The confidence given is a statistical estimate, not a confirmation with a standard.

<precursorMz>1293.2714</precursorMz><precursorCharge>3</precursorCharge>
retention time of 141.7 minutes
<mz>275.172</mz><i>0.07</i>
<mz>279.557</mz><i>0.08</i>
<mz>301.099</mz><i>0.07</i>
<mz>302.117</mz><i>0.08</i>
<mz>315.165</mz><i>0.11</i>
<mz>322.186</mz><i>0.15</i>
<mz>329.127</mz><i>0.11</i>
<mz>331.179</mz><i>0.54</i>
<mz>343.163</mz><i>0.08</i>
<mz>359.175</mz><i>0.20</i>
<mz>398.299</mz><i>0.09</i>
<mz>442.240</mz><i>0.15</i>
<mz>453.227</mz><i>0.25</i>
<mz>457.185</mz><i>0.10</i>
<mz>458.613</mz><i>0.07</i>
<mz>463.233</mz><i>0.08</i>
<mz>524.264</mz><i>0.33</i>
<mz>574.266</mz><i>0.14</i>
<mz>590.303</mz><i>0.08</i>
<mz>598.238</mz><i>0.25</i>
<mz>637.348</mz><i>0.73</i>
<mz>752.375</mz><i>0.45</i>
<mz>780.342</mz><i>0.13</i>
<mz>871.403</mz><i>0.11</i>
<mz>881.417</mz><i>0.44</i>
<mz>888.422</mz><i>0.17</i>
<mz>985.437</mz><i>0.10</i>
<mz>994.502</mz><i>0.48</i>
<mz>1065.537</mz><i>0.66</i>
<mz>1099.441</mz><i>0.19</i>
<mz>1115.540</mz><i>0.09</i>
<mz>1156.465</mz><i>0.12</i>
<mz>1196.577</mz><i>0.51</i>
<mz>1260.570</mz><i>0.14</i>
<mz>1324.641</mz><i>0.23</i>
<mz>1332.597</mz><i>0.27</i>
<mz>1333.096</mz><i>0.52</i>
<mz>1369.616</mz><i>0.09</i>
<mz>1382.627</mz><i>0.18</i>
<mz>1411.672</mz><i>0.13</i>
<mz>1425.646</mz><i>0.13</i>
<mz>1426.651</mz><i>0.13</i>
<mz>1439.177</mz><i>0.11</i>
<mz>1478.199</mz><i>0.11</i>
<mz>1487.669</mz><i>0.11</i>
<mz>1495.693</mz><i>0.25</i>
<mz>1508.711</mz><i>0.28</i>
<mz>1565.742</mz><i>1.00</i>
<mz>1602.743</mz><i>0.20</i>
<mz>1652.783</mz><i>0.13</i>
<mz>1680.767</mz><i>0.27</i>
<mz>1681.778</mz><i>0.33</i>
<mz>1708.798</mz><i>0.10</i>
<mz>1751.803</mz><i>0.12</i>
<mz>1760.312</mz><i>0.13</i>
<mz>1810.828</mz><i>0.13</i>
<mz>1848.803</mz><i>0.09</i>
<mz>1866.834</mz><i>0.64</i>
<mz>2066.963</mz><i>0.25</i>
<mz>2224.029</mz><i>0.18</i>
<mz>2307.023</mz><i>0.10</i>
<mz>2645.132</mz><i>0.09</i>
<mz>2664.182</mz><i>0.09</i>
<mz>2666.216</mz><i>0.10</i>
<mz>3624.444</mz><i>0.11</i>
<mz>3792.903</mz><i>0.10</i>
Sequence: MGAVSQTNVNLVGSHC[+57.0215]GVSIGEDGPSQMALEDLAMFR, very high, 99%
Modified residues: carbamidomethylation on C16; Monoisotopic mass: 3876.7903 Da; Protein: Transketolase (TKTL2, A0A671USA3); Position in protein: 411-447; Species: Sparus aurata; Precursor neutral mass: 3876.792 Da; Order not fixed by the main ion series: M1-V4, S5-Q6, T7-V9, N10-L11, G13-S14, H15-V18, S19-I20, G21-E22, F36-R37
Annotated peaks:
y2 322.186
y3 453.227
y4 524.264
y5 637.348
y6 752.375
y7 881.417
y8 994.502
y9 1065.537
y10 1196.577
y11 1324.641
y12 1411.672
y13 1508.711
y14 1565.742
y15 1680.767
y17 1866.834
y19 2066.963
y23++ 1260.570
y25 2664.182
y25++ 1332.597
y28++ 1495.693
y31++ 1652.783
y33++ 1760.312
b4 359.175
b6 574.266
b9 888.422
b11 1115.540
y33-NH3++ 1751.803
b9-NH3 871.403
b10-NH3 985.437
b27-NH3++ 1333.096
a4 331.179
internal VSQ 315.165
y15 isotope 1681.778

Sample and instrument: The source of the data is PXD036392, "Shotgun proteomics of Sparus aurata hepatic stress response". Sample: Sparus aurata. Sample conditions: material: liver; trial: net handling; time: 45 days. Digested with trypsin. Analysis was carried out on Q Exactive.